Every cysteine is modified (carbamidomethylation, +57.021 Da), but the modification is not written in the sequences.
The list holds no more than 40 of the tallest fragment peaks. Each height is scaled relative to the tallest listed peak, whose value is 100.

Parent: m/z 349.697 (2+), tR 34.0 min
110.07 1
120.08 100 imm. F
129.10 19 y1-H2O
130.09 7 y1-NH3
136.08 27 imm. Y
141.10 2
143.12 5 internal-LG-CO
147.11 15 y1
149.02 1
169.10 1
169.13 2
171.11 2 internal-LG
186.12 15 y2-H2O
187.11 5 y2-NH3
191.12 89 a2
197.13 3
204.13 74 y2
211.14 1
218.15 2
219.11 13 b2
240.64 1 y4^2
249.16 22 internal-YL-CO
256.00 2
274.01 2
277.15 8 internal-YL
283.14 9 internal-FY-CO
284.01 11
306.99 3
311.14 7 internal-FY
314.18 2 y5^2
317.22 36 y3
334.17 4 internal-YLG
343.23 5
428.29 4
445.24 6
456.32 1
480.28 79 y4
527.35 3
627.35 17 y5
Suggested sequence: AFYLGK
Match probability: 98%
Alternative assignments: none in contention
Formula: C35H51N7O8
Theoretical neutral mass: 697.3799 Da
From protein: Cullin-4A (CUL4A, Q13619)
Protein positions: 556-561
Residues whose order the peaks leave open: none

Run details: The specimen is from Homo sapiens. Digestion protease: trypsin. The experiment used HCD for fragmentation.